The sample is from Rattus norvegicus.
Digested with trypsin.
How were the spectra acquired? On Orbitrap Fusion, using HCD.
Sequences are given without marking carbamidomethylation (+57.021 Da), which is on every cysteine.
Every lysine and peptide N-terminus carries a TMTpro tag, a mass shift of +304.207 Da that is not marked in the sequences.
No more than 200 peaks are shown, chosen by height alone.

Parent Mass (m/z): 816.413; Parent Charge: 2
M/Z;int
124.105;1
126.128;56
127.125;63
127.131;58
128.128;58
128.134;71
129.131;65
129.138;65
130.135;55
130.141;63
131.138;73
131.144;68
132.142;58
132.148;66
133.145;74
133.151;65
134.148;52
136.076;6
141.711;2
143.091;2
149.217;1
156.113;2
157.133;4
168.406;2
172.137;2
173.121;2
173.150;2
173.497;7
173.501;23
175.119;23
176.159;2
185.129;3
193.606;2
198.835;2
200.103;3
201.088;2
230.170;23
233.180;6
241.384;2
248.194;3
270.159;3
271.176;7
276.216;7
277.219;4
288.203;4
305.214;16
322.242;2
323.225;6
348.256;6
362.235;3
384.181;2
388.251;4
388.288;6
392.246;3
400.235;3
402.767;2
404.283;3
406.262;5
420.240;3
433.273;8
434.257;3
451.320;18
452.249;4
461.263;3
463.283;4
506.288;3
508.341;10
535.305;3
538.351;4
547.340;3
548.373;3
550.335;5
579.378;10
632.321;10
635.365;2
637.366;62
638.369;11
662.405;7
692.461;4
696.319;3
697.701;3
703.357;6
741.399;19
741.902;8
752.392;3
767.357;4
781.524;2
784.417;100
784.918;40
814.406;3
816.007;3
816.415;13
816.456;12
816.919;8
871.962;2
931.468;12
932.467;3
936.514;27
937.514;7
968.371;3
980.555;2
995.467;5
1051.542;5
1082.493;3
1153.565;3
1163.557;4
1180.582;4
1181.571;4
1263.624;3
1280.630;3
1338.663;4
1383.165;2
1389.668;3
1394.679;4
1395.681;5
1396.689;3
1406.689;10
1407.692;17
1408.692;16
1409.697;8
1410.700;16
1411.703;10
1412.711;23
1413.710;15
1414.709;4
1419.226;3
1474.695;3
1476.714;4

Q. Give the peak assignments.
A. 175.119: y1 +R, 288.203: y2 +I, 550.335: y4 +YV, 637.366: y5 +S, 752.392: y6 +D, 936.514: y8 +AL, 1051.542: y9 +D, 1180.582: y10 +E, 452.249: b1 +M(ox), 696.319: b3 +ED, 767.357: b4 +A, 995.467: b6 +LD, 1082.493: b7 +S, 271.176: y2-NH3, 1163.557: y10-NH3, 632.321: b3-CH4SO, 703.357: b4-CH4SO, 931.468: b6-CH4SO, 1181.571: b8-CH4SO, 1280.630: b9-CH4SO, 784.417: p-CH4SO++, 816.415: p++, 136.076: imm Y, 305.214: tag ion, 126.128: tag reporter, 127.125: tag reporter, 127.131: tag reporter, 128.128: tag reporter, 128.134: tag reporter, 129.131: tag reporter, 129.138: tag reporter, 130.135: tag reporter, 130.141: tag reporter, 131.138: tag reporter, 131.144: tag reporter, 132.142: tag reporter, 132.148: tag reporter, 133.145: tag reporter, 133.151: tag reporter, 134.148: tag reporter, 638.369: y5 M+1, 784.918: p-CH4SO++ M+1, 816.919: p++ M+1, 932.467: b6-CH4SO M+1, 937.514: y8 M+1

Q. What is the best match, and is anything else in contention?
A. M(ox)EDALDSYVIR
Reliability: 99%